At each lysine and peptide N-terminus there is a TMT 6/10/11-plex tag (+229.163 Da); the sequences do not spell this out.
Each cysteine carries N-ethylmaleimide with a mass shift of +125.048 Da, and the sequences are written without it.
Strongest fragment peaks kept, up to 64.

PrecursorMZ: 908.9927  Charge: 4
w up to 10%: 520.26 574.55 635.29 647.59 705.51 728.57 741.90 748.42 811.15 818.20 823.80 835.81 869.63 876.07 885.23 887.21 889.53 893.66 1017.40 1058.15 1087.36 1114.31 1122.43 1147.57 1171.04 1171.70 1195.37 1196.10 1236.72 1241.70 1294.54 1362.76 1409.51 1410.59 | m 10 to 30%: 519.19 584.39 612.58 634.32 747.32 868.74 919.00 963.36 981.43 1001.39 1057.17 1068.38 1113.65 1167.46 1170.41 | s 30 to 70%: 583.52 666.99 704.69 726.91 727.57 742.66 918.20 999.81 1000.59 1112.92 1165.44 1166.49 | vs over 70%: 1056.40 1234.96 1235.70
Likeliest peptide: VALALCLGKPADVYLIDEPSAYLDSEQR
Est. probability: 99%
Explained intensity: 52% | Bonds covered: 15 of 27 | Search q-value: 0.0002 | Stretches of unproven order: V1-A4, L5-K9, P10-A11, A21-Y22, S25-R28
Labelled peaks: 519.19 (y4+), 634.32 (y5+), 747.32 (y6+), 981.43 (y8+), 1068.38 (y9+), 1165.44 (y10+), 583.52 (y10++), 1294.54 (y11+), 1409.51 (y12+), 818.20 (y14++), 1017.40 (y24+++), 726.91 (b9++), 811.15 (b11++), 868.74 (b12++), 918.20 (b13++), 999.81 (b14++), 1056.40 (b15++), 1112.92 (b16++), 1170.41 (b17++), 1234.96 (b18++), 963.36 (y8-H2O+), 1147.57 (y10-H2O+), 635.29 (y5+ isotope), 748.42 (y6+ isotope), 1166.49 (y10+ isotope)

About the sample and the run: This one is from Mus musculus. Digestion of the proteins employed trypsin. Acquired on LTQ Orbitrap Velos with CID. Low-resolution MS/MS; allow 0.5 m/z on fragment masses.